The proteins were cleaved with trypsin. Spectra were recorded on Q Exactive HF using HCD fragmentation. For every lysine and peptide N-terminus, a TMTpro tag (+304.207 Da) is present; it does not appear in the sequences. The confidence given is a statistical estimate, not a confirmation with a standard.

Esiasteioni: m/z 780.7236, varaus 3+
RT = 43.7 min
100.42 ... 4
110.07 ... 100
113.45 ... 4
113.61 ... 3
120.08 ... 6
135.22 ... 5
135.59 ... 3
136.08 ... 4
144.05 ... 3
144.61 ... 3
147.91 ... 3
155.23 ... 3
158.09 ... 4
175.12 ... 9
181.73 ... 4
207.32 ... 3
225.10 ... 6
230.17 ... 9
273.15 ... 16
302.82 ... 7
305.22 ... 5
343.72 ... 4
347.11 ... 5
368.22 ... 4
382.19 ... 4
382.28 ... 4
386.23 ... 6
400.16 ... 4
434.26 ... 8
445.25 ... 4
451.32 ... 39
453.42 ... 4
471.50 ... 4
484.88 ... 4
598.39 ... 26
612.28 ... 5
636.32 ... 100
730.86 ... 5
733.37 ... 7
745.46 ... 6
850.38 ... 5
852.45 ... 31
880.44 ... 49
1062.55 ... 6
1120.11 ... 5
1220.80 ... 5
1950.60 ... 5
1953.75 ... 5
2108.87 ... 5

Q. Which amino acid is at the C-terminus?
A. It is lysine (K).

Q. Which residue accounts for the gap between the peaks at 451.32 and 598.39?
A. The interval measures 147.07 and matches phenylalanine (F), residue mass 147.07.

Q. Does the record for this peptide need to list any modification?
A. No, none to report.

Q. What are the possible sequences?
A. ESDPFHSSSSDDFFK
Chance of being right: 99%
Also possible: none

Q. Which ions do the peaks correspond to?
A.
immonium H	110.07
immonium F	120.08
int. HS	225.10
cleaved tag	305.22
int. PFH	382.19
b1	434.26
y1	451.32
y2	598.39
b3	636.32
y10(2+)	730.86
b4	733.37
y3	745.46
a5	852.45
b5	880.44
y6	1062.55

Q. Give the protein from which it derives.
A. Epidermal growth factor receptor substrate 15-like 1 (Eps15l1, Q60902), residues 663 to 677.

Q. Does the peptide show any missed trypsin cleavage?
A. There are none.

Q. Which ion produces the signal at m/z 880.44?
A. What appears at m/z 880.44 is b5, namely the first 5 residues (ESDPF), charge 1+.

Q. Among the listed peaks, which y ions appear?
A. y1, y2, y3, y6 and y10.